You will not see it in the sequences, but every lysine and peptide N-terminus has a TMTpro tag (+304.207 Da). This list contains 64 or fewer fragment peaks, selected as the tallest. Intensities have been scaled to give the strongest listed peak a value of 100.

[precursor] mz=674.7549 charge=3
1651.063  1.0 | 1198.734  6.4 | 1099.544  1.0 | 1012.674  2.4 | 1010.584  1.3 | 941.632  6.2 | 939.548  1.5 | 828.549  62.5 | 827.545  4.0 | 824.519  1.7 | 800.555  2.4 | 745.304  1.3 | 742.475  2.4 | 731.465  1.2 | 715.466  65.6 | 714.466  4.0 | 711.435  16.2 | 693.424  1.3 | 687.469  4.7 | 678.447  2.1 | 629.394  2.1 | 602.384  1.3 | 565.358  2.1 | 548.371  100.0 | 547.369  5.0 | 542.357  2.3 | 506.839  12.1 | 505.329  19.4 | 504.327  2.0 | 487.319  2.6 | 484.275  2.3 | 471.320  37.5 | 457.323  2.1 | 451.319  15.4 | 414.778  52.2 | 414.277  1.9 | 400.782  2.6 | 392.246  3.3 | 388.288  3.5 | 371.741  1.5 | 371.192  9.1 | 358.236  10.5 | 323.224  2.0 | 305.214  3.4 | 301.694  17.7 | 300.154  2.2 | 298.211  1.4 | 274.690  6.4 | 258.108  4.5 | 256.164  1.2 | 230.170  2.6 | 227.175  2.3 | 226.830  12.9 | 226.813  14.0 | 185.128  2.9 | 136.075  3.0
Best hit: SLPILLAADLYPK, 99%
Elemental formula: C84[13C]14H162N16[15N]4O24
Calculated mass: 2021.2422 Da
Intensity explained: 63%
Protein's organism: Bdellovibrio bacteriovorus
Residues whose order the peaks leave open: none
Ion assignments: immonium Y (136.075); internal LA (185.128); internal IL (227.175); internal LAA (256.164); internal AAD (258.108); y(2)²⁺ (274.690); internal LLA (298.211); internal ADL (300.154); cleaved tag (305.214); internal LAAD (371.192); b(1) (392.246); y(1) (451.319); b(2)-H2O (487.319); b(2) (505.329); y(2) (548.371); b(3) (602.384); a(4) (687.469); y(3)-H2O (693.424); y(3) (711.435); b(4) (715.466); a(5) (800.555); y(4) (824.519); b(5) (828.549); y(5) (939.548); b(6) (941.632); y(6) (1010.584); b(7) (1012.674); b(9) (1198.734)

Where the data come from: Source organism: Bdellovibrio bacteriovorus HD100. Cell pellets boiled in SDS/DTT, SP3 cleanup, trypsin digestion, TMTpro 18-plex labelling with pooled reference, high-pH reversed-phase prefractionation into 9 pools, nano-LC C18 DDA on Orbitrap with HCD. The protease used was trypsin. The instrument was Orbitrap Fusion Lumos.